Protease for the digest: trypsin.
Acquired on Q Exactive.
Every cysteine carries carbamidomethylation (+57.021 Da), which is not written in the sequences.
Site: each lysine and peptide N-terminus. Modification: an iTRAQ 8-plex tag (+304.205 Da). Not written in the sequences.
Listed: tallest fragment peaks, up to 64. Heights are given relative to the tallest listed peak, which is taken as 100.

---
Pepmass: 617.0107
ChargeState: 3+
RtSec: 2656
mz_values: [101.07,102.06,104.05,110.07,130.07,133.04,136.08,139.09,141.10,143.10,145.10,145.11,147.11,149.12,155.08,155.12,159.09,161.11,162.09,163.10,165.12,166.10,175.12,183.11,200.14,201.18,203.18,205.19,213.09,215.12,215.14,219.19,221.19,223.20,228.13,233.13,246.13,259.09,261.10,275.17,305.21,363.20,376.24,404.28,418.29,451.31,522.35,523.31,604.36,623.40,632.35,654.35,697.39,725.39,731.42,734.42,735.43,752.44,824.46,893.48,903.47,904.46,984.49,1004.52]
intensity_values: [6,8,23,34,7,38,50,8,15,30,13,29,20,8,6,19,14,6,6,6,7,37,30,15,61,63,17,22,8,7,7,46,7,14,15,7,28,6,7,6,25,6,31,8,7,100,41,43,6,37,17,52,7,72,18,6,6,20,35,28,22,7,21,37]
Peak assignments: 451.31 y1, 522.35 y2, 623.40 y3, 752.44 y4, 376.24 b1, 523.31 b2, 654.35 b3, 725.39 b4, 824.46 b5, 984.49 b6, 697.39 a4, 102.06 imm. E, 104.05 imm. M, 133.04 imm. C(cam), 305.21 intact tag
Top hit: AFMAVCIETAK
Posterior probability: 0.99
Formula: C68[13C]14H137N19[15N]2O22S2 | Calculated mass: 1848.0099 Da | Error: +0.2 ppm | Explained intensity: 39% | Backbone bonds with an ion: 10 of 10 | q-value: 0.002